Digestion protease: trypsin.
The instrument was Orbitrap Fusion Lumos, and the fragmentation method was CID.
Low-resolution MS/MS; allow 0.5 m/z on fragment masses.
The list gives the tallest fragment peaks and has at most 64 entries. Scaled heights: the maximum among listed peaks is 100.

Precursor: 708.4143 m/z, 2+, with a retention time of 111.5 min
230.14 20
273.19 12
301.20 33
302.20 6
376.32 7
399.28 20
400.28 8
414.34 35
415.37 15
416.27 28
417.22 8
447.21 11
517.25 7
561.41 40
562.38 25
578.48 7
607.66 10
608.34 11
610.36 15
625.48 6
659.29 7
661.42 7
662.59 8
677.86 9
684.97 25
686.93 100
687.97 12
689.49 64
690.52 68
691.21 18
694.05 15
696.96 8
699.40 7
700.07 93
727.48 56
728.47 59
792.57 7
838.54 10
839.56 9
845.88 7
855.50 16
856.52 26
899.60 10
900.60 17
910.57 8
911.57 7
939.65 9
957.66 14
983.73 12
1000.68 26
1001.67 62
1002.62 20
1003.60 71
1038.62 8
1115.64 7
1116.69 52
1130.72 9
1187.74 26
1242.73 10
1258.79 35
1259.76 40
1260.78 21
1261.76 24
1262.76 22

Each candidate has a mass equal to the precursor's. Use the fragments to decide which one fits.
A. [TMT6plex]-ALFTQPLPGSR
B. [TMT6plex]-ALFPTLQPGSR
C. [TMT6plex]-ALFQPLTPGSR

Final answer: C, [TMT6plex]-ALFQPLTPGSR.

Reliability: firm, 99%
Ions assigned: 416.27 is y4; 517.25 is y5 +T; 727.48 is y7 +PL; 855.50 is y8 +Q; 1002.62 is y9 +F; 1115.64 is y10 +L; 301.20 is b1 +[TMT6plex]-A; 414.34 is b2 +L; 561.41 is b3 +F; 689.49 is b4 +Q; 899.60 is b6 +PL; 1000.68 is b7 +T; 399.28 is y4-NH3; 838.54 is y8-NH3; 273.19 is a1; 661.42 is a4; 699.40 is prec-H2O²⁺; 417.22 is y4 13C